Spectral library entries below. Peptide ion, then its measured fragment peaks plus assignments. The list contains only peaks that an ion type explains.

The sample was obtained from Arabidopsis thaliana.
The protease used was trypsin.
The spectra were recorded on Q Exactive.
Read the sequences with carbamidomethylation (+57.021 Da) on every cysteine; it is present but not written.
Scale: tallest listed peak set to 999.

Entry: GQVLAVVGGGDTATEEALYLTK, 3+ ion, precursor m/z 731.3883
398.242 : 79 <b4>
524.314 : 367 <y4>
568.351 : 293 <b6>
611.321 : 62 <y11-H2O++>
637.392 : 190 <y5>
650.389 : 51 <b7-NH3>
667.416 : 83 <b7>
708.433 : 309 <y6>
819.472 : 91 <y7-H2O>
837.474 : 485 <y7>
948.505 : 76 <y8-H2O>
966.520 : 575 <y8>
1049.550 : 57 <y9-H2O>
1067.564 : 999 <y9>
1120.600 : 196 <y10-H2O>
1138.603 : 444 <y10>
1239.656 : 243 <y11>
1468.717 : 124 <y14>
1507.730 : 287 <y15-H2O>
1525.744 : 596 <y15>
Estimated confidence: high, 99%

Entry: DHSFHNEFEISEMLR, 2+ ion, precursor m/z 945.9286
340.121 : 116 <b3>
469.184 : 63 <b4-H2O>
487.195 : 51 <b4>
596.262 : 70 <a5>
624.256 : 94 <b5>
635.319 : 93 <y5>
702.830 : 62 <y11++>
748.409 : 106 <y6>
776.372 : 58 <y12++>
819.880 : 241 <y13++>
867.337 : 53 <b7>
877.441 : 66 <y7>
879.910 : 66 <y14-NH3++>
888.410 : 434 <y14++>
936.923 : 514 <precursor-H2O++>
1024.516 : 232 <y8>
1153.562 : 188 <y9>
1267.597 : 903 <y10>
1404.658 : 999 <y11>
1551.736 : 652 <y12>
1638.759 : 455 <y13>
Estimated confidence: high, 99%

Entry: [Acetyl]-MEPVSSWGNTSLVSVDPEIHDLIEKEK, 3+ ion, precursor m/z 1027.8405
400.147 : 62 <b3>
479.257 : 23 <IHDL internal>
499.217 : 36 <b4>
515.291 : 25 <y4-H2O>
533.296 : 40 <y4>
646.373 : 24 <y5>
675.869 : 229 <y11++>
733.382 : 74 <y12++>
759.461 : 66 <y6>
826.421 : 109 <y14++>
874.485 : 60 <y7>
875.967 : 50 <y15++>
927.145 : 253 <y25+++>
976.020 : 65 <y17++>
1011.545 : 149 <y8>
1083.565 : 89 <y19++>
1103.576 : 69 <y20-NH3++>
1112.077 : 363 <y20++>
1124.612 : 85 <y9>
1196.610 : 136 <y21-NH3++>
1205.123 : 283 <y21++>
1248.641 : 226 <y22++>
1292.153 : 665 <y23++>
1332.714 : 98 <y11-H2O>
1350.732 : 999 <y11>
1390.216 : 456 <y25++>
1465.759 : 515 <y12>
1564.819 : 118 <y13>
1651.850 : 694 <y14>
1750.919 : 273 <y15>
Estimated confidence: high, 99%

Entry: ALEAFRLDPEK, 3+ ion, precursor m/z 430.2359
373.209 : 999 <y3>
488.271 : 216 <y8++>
532.286 : 90 <b5>
543.780 : 166 <y9-H2O++>
552.790 : 647 <y9++>
609.336 : 172 <y10++>
Estimated confidence: high, 99%